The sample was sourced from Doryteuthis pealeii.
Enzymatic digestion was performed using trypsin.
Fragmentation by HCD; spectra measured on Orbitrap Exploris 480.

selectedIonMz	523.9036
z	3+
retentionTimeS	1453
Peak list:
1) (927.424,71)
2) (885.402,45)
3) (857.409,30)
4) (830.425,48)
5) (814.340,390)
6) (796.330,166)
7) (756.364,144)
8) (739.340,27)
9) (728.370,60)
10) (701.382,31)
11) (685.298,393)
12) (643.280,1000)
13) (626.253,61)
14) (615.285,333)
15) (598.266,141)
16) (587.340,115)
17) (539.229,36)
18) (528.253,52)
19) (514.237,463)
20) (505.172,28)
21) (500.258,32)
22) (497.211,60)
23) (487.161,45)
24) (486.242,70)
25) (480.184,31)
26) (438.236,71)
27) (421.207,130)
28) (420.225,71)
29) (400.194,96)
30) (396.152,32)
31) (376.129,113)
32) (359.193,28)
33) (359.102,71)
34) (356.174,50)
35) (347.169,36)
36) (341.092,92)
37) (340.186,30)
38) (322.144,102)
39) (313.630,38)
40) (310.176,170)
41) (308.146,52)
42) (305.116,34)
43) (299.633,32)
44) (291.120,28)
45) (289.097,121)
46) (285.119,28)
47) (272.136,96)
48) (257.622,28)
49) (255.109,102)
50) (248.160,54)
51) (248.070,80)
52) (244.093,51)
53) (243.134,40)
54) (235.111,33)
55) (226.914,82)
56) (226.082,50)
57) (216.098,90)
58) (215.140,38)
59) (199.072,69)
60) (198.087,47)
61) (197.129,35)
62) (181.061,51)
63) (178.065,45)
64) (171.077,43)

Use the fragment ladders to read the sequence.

Precursor m/z 523.9036, charge 3+, neutral mass 1568.689 Da.

y ladder (C-terminus first), start = water + proton (19.018):
y2 310.176: +291.158 = a gap consistent with K + Y
y3 438.236: +128.060 = Q
y4 598.266: +160.030 = C(+57.02)
y5 685.298: +87.032 = S
y6 814.340: +129.042 = E
y7 927.424: +113.084 = L/I
From: last y ion; to: whole peptide (MH+); difference: 642.27 = residues left unassigned

b ions: N-terminus first, starting mass one proton (1.007):
b2 272.136: +271.129 = a gap consistent with D + R
b3 400.194: +128.058 = Q
b4 514.237: +114.043 = N
b5 643.280: +129.043 = E
b6 756.364: +113.084 = L/I
b7 885.402: +129.038 = E

Reading, N- to C-terminus: [gap 271.129]QNELESC(cam)Q[gap 291.158] (unresolved stretches are given as masses). L = Leu or Ile.

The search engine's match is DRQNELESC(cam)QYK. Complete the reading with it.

271.129 Da is DR, whose residues add up to 271.128.
291.158 Da is YK, whose residues add up to 291.158.
The whole peptide comes to 1568.689 Da, against 1568.689 measured.

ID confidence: near certain
Peak labels: [(215.140, "internal-EL-CO"), (216.098, "internal-NE-CO"), (226.082, "internal-NE-H2O"), (243.134, "internal-EL"), (244.093, "internal-NE"), (248.070, "internal-SC(cam)"), (255.109, "b2-NH3+"), (257.622, "b4++"), (272.136, "b2+"), (289.097, "internal-C(cam)Q"), (291.120, "y4-NH3++"), (299.633, "y4++"), (310.176, "y2+"), (313.630, "b5-NH3++"), (322.144, "b5++"), (376.129, "internal-SC(cam)Q"), (400.194, "b3+"), (420.225, "y3-H2O+"), (421.207, "y3-NH3+"), (438.236, "y3+"), (486.242, "a4+"), (497.211, "b4-NH3+"), (505.172, "internal-ESC(cam)Q"), (514.237, "b4+"), (528.253, "internal-RQNE"), (598.266, "y4+"), (615.285, "a5+"), (626.253, "b5-NH3+"), (643.280, "b5+"), (685.298, "y5+"), (728.370, "a6+"), (739.340, "b6-NH3+"), (756.364, "b6+"), (796.330, "y6-H2O+"), (814.340, "y6+"), (857.409, "a7+"), (885.402, "b7+"), (927.424, "y7+")]